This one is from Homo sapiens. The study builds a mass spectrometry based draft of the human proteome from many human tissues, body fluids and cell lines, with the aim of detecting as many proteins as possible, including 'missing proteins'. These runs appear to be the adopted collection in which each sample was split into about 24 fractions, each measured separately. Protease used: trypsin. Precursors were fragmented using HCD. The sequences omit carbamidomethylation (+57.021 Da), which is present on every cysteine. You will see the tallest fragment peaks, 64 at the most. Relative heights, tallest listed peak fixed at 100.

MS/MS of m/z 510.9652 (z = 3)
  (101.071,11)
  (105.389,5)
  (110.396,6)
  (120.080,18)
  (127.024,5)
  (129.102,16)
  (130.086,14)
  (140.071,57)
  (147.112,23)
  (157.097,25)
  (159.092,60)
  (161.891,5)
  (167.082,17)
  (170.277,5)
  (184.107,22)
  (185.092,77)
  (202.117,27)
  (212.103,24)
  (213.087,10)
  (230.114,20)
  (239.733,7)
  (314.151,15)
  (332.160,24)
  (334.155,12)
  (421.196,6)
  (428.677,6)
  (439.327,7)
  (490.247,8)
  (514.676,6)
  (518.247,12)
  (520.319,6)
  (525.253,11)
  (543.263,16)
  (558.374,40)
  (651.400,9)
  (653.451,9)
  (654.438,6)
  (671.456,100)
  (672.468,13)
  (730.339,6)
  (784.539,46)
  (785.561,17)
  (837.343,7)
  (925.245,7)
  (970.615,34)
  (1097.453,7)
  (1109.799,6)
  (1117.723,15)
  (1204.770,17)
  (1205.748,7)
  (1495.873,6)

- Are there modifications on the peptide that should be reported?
  Nope.

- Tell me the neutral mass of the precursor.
  That works out to 1529.874 Da: (m/z − 1.00728) × 3.

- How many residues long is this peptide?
  Number of residues: 13.

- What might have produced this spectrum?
  - QTPSFWILARALK | 0.99

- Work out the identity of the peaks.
  a1 101.07; immonium F 120.08; y1-H2O 129.10; y1-NH3 130.09; y1 147.11; int(PS-CO) 157.10; immonium W 159.09; int(PS-H2O) 167.08; int(PS) 185.09; a2 202.12; b2-H2O 212.10; b2-NH3 213.09; b2 230.11; int(PSF-H2O) 314.15; int(PSF) 332.16; int(FW) 334.16; b5-H2O 543.26; y5 558.37; y11++ 651.40; y6-NH3 654.44; y6 671.46; y7 784.54; y8 970.62

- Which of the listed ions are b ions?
  b2.